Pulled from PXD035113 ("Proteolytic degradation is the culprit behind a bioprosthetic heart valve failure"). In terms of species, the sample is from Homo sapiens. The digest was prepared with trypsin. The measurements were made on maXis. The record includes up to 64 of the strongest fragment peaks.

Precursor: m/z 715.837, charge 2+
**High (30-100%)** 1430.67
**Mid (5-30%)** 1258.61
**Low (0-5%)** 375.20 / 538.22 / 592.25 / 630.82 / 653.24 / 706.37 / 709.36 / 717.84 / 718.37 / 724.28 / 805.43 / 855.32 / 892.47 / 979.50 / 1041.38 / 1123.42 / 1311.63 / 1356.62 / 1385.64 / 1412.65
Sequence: (cam)-DRDGNTLTYYR (25%) / D(cam)RDGNTLTYYR (10%)
Too few site-determining ions to place the modification firmly.
Assignments for the first candidate: 1258.61 [y10] | 1430.67 [parent]